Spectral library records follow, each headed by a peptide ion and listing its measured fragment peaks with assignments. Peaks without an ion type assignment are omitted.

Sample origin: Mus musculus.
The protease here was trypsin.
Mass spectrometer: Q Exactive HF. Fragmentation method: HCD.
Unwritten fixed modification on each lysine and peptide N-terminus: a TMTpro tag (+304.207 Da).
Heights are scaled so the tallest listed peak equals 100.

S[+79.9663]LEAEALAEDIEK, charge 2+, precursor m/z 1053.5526
305.215:59 whole tag
451.320:100 y1
487.321:35 b2-H3PO4
562.352:10 y2-H2O
580.363:40 y2
616.364:53 b3-H3PO4
687.400:32 b4-H3PO4
693.447:51 y3
808.475:24 y4
816.443:58 b5-H3PO4
887.481:62 b6-H3PO4
937.517:11 y5
1000.564:29 b7-H3PO4
1004.558:12 precursor-H3PO4^2+
1008.554:22 y6
1071.602:18 b8-H3PO4
1200.640:10 b9-H3PO4
1315.672:26 b10-H3PO4
Estimated confidence: 0.99

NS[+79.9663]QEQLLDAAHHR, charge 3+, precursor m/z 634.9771
175.119:69 y1
295.152:12 y2-NH3
305.215:24 whole tag
312.178:36 y2
419.258:65 b1
449.237:25 y3
488.280:40 b2-H3PO4
520.275:22 y4
591.312:100 y5
616.339:79 b3-H3PO4
689.312:12 y6-NH3
706.339:65 y6
745.381:38 b4-H3PO4
819.423:55 y7
843.358:14 b4
873.440:38 b5-H3PO4
932.508:20 y8
971.418:14 b5
Estimated confidence: 0.99